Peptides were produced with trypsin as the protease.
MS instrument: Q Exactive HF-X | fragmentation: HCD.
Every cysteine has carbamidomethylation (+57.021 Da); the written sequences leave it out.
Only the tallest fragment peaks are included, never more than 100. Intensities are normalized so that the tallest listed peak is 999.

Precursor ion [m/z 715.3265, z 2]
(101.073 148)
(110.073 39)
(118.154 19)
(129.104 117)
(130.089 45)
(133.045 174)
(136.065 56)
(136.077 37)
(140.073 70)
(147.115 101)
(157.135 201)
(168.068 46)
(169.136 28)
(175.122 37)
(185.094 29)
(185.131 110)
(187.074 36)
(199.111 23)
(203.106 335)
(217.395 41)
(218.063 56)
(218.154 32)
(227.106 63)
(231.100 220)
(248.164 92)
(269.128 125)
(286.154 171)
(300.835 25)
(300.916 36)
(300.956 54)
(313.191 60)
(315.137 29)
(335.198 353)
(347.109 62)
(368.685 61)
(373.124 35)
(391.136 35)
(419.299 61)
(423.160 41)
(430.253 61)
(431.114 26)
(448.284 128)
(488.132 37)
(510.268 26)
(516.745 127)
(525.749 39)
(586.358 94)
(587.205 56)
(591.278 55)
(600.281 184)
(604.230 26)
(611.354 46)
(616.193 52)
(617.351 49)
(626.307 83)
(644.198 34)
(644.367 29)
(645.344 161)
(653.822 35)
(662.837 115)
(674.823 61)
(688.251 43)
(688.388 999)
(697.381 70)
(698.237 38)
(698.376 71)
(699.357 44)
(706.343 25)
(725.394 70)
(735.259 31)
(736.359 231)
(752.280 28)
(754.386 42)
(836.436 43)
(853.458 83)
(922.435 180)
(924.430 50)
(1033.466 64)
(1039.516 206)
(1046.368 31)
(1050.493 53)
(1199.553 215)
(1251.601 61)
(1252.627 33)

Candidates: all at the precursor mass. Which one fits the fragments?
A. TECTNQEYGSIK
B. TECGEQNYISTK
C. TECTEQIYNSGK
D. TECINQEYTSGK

The answer is B.

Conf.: 0.99
Explained peaks: [(147.115, "y1"), (248.164, "y2"), (335.198, "y3"), (448.284, "y4"), (611.354, "y5"), (725.394, "y6"), (853.458, "y7"), (1039.516, "y9"), (1199.553, "y10"), (600.281, "y10^2"), (231.100, "b2"), (391.136, "b3"), (129.104, "y1-18"), (130.089, "y1-17"), (591.278, "y10-18^2"), (373.124, "b3-18"), (203.106, "a2"), (315.137, "internal-GEQ"), (347.109, "internal-ECG"), (101.073, "Q immonium"), (133.045, "C(cam) immonium"), (136.077, "Y immonium")]